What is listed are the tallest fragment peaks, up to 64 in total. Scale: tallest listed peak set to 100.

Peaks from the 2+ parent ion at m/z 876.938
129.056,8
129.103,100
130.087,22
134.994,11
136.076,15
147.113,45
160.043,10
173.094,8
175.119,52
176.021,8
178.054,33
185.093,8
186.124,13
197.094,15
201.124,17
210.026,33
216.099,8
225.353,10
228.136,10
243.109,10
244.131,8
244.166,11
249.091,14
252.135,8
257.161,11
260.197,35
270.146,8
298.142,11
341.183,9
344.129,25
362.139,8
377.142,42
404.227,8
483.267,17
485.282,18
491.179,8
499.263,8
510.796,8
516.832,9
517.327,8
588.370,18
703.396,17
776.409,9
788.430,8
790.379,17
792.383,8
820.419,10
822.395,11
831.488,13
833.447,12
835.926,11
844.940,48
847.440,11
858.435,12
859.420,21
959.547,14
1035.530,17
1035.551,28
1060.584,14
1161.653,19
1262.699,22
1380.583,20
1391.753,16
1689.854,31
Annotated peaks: 147.113 y1 +K, 260.197 y2 +L, 588.370 y5 +TNI, 703.396 y6 +D, 831.488 y7 +K, 959.547 y8 +Q, 1060.584 y9 +T, 1161.653 y10 +T, 1262.699 y11 +T, 1391.753 y12 +E, 820.419 y14^2 +TM(+15.99), 362.139 b3 +(+42.01)-ATM(+15.99), 491.179 b4 +E, 1380.583 b12, 129.103 y1-H2O, 130.087 y1-NH3, 197.094 b2-H2O, 298.142 b3-CH4SO, 344.129 b3-H2O, 844.940 precursor-CH4SO^2
Putative peptide: (+42.01)-ATM(+15.99)ETTTQKDTNILK
Certainty: 99%
Mods: acetylation on the N-terminus and oxidation on M3
Theoretical neutral mass: 1751.8611 Da
Intensity explained: 43%
Cleavages seen: 12 of 14
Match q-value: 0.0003
Protein match: NAP1-binding protein 2 (NBP2, Q12163)
Species: Saccharomyces cerevisiae
Order not fixed by the main ion series: T2-M3, T11-N12

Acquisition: The study covers Chlamydomonas reinhardtii and Saccharomyces cerevisiae. Experimental condition: material: cell lysate; medium: full medium with 2% glucose; extract: GFP-Trap co-immunoprecipitation, on-bead tryptic digest. Peptides were generated by digestion with trypsin. MS used: Q Exactive HF. Fragment peaks have been charge-reduced to 1+ wherever their charge could be determined.